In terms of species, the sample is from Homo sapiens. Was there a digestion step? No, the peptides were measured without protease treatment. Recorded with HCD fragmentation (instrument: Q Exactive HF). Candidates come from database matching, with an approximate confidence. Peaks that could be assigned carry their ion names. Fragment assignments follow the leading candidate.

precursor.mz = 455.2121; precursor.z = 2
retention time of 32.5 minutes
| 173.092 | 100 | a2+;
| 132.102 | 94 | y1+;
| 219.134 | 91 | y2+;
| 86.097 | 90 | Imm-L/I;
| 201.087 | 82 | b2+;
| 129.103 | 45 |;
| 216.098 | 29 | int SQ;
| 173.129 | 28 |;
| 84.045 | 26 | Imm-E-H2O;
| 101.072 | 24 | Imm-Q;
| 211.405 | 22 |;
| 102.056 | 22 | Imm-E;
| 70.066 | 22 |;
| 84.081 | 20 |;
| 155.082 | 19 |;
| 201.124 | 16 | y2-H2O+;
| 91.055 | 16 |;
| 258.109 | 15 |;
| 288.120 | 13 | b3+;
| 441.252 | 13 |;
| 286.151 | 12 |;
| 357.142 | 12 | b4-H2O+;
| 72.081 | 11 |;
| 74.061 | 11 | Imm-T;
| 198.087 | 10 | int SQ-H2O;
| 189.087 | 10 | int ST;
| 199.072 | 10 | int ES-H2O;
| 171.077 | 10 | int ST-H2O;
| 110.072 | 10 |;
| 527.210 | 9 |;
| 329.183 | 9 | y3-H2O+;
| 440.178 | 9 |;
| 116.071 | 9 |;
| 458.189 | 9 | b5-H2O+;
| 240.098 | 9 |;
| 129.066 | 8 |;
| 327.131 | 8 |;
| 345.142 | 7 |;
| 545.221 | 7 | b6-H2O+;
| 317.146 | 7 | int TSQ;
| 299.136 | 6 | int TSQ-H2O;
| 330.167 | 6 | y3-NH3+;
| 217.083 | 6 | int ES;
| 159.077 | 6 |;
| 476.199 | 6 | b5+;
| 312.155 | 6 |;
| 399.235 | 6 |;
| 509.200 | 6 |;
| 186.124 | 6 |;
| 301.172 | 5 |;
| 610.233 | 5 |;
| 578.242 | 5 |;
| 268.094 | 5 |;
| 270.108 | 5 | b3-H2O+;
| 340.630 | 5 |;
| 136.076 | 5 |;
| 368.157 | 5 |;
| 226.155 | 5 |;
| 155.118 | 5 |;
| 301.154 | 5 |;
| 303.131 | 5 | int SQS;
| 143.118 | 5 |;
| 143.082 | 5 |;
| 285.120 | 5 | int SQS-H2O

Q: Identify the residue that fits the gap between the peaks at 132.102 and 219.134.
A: The residue mass of serine (S) is 87.032, which matches the gap of 87.032.

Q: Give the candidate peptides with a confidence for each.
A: AESSTSQSL (99%)

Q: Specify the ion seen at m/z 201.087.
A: The m/z 201.087 peak is b2+, meaning the first 2 residues (AE), charge 1+.

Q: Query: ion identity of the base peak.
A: At m/z 173.092: a2+, corresponding to the first 2 residues (AE), charge 1+, minus CO.

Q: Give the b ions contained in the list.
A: b2, b3 and b5.

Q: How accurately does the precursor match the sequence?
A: theoretical_mz=455.2116; error=+1.0 ppm.